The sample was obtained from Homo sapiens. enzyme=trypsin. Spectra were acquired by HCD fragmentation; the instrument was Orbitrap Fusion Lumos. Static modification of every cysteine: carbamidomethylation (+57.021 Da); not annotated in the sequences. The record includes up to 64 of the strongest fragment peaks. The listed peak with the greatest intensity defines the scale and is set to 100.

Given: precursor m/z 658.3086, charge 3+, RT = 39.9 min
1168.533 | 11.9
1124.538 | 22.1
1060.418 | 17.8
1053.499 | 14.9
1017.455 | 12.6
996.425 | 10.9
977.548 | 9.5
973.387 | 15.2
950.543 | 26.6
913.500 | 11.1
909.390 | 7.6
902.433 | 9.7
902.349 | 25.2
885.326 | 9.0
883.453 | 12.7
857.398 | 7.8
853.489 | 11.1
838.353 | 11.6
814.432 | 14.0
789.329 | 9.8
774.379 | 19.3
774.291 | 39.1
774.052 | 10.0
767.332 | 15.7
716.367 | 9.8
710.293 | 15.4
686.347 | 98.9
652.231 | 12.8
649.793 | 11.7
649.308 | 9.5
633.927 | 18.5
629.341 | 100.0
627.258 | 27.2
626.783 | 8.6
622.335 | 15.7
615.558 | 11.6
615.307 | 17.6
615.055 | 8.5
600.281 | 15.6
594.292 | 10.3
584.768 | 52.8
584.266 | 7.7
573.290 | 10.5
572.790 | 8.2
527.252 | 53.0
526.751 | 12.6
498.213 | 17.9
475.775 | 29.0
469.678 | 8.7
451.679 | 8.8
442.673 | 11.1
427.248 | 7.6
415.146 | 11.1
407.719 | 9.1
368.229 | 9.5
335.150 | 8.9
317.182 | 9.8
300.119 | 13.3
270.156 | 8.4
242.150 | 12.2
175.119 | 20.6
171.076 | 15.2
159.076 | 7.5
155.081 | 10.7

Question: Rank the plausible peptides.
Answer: IQKLESDVSAQM[+15.9949]EYCR
Match probability: 99%

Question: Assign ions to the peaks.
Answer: 774.291: y5, 627.258: y4, 902.349: y6, 175.119: y1, 498.213: y3, 1060.418: y8, 710.293: y5-CH4SO, 973.387: y7, 814.432: b7, 242.150: b2, 838.353: y6-CH4SO, 913.500: b8, 442.673: y6-H2O²⁺, 996.425: y8-CH4SO, 407.719: b7²⁺, 885.326: y6-NH3, 335.150: y2, 451.679: y6²⁺, 909.390: y7-CH4SO

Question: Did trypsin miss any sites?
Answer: Cleavage did not occur after K3; the total is 1.